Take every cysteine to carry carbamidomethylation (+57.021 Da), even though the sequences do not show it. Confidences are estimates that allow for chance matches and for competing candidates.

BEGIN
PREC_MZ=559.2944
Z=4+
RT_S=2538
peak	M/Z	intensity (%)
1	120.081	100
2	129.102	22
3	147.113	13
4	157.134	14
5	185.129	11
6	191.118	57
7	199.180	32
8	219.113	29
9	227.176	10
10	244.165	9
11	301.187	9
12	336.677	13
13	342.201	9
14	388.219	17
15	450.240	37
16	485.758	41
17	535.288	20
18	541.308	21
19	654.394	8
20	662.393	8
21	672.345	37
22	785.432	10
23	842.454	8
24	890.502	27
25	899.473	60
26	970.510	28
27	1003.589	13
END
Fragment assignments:
mz,ion
120.081,immonium F
899.473,y9+
191.118,int(FA-CO)
485.758,y10++
450.240,y9++
672.345,y6+
219.113,int(FA)
970.510,y10+
129.102,y1-H2O+
535.288,y5+
388.219,y4+
157.134,int(AL-CO)
147.113,y1+
336.677,y6++
185.129,int(AL)
785.432,y7+
244.165,y2+
301.187,y3+
842.454,y8+
Peptide: VSSALNLDTSKFAGGLHFSGPK with an M+1 precursor
ID confidence: 65%
Could also be: VSSALN[Deamidated]LDTSKFAGGLHFSGPK (confidence 25%)
The 1 Da shift has two readings: isotope or deamidation.

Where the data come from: The specimen is from Homo sapiens. Conditions of this sample: clinical group: histologically normal; time: adult; material: urinary bladder; extract: basic reversed-phase peptide fractionation; method: basic reversed-phase fractionation, LTQ Orbitrap Elite; fraction: 23. Frag. method: HCD.